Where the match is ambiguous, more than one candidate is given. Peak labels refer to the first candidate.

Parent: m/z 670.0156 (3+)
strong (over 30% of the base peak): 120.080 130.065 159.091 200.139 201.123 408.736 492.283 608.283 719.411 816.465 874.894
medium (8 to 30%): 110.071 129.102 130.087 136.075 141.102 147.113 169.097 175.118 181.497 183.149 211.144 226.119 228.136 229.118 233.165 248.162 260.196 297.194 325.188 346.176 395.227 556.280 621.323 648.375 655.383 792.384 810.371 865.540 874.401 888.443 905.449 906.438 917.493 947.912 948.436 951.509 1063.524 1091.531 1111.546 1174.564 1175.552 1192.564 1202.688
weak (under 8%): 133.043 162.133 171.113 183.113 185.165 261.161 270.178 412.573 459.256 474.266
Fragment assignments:
  492.283 y4
  816.465 y8
  408.736 y8++
  719.411 y7
  120.080 immonium F
  159.091 immonium W
  608.283 b5
  200.139 a2
  201.123 int(SL)
  905.449 b8
  648.375 y6
  228.136 b2
  147.113 y1
  129.102 y1-H2O
  248.162 y2
  1174.564 b10-H2O
  110.071 immonium H
  1175.552 b10-NH3
  169.097 int(PA)
  346.176 int(PFT)
  1091.531 b9
  1192.564 b10
  229.118 int(LD)
  325.188 int(PAGV)
  130.087 y1-NH3
  395.227 y3
  141.102 int(PA-CO)
  226.119 int(PAG)
  474.266 y4-H2O
  183.113 int(SL-H2O)
  459.256 y9++
Proposed peptide: NLDQHPSLWTPAGVPFTK
Probability correct: 0.99
Close rivals: n/a
PTMs: none
Theoretical neutral mass: 2007.0214 Da
Intensity explained: 61%
Bond coverage: 11 of 17
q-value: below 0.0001
From protein: Probable ATP-dependent 6-phosphofructokinase (TGME49_240890, A0A125YZ29)
Protein positions: 603-620
Precursor neutral mass: 2007.025 Da

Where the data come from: The biological material was derived from Toxoplasma gondii ME49. Enzyme: trypsin. The measurements were made on Orbitrap Eclipse.